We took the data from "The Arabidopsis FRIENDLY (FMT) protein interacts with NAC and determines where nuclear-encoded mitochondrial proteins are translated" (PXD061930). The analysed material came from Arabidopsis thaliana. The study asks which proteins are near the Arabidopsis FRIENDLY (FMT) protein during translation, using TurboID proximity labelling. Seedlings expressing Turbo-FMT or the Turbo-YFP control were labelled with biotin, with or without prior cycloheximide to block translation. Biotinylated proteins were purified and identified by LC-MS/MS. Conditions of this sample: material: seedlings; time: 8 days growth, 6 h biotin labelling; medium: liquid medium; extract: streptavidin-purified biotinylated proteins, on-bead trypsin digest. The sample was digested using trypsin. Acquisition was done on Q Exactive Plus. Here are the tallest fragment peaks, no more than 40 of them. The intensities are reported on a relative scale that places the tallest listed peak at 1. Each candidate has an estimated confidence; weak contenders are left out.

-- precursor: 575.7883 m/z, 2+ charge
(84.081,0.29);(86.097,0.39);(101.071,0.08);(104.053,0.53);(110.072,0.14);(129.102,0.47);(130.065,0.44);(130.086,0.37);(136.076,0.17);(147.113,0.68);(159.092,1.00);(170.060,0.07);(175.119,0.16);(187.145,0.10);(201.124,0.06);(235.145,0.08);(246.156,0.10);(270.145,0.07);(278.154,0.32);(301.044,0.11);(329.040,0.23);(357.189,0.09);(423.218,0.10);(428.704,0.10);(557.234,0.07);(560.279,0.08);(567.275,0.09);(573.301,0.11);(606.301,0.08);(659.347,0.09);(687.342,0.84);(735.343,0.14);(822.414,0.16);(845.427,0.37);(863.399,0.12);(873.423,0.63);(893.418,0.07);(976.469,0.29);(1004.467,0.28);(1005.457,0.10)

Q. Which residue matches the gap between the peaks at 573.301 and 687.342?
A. A difference of 114.041 is observed; it matches asparagine (N), residue mass 114.043.

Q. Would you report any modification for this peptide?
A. No, none.

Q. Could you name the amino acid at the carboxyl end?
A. Lysine, K.

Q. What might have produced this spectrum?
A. TRDSLNWMK
Estimated confidence: secure, 99%
Close rivals: none

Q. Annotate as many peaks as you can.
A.
84.081	K-NH3 immonium
86.097	L/I immonium
104.053	M immonium
129.102	y1-H2O
130.086	y1-NH3
147.113	y1
159.092	W immonium
201.124	int. SL
278.154	y2
428.704	b7-NH3++
567.275	precursor-NH3++
573.301	b5
659.347	a6
687.342	b6
845.427	a7
873.423	b7
893.418	y7
976.469	a8
1004.467	b8

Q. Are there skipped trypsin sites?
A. 1, namely after R2.